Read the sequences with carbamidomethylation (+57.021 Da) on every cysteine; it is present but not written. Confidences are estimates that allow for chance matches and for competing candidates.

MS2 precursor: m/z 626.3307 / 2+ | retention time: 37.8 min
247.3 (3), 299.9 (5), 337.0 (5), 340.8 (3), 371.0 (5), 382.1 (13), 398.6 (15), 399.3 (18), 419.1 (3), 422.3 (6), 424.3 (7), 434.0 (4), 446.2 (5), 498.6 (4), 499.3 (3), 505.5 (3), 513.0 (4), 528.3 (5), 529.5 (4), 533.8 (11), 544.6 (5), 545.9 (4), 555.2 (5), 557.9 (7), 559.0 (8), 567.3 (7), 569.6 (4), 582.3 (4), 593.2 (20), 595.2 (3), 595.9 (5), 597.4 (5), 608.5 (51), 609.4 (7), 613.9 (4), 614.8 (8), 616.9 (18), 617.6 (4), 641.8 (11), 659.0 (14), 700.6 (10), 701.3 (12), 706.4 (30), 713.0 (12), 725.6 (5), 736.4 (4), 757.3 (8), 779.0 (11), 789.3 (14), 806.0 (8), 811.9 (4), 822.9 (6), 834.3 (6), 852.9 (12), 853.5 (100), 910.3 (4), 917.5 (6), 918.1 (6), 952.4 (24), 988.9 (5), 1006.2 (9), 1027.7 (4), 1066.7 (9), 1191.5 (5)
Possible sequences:
- ANNVFLFEAAR, very strong, 99%
Modifications: none
Chemical formula: C57H86N16O16
Mass error: +4.9 ppm
From protein: Putative dehydrogenase (C8U37_11045, A0A2T5IJY0)
Position in protein: 112-122
Organism: Trichococcus patagoniensis
Precursor neutral mass: 1250.647 Da
Fragment annotation:
  853.5 y7
  706.4 y6
  952.4 y8
  593.2 y5
  399.3 b4
  789.3 b7-NH3
  382.1 b4-NH3
  533.8 y9 2+
  1066.7 y9
  1006.2 b9
  371.0 a4
  528.3 b5-H2O
  446.2 y4

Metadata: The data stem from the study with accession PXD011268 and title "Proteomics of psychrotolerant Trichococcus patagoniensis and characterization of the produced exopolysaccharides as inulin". The biological material was derived from Trichococcus patagoniensis. Experimental condition: strain: DSM 18806T; material: cells; treatment: growth at 30 °C; extract: French press lysate, in-gel tryptic digest; fraction: gel slice c. Cleavage enzyme: trypsin. These are CID spectra acquired on LTQ Orbitrap. Low-resolution MS/MS; allow 0.5 m/z on fragment masses.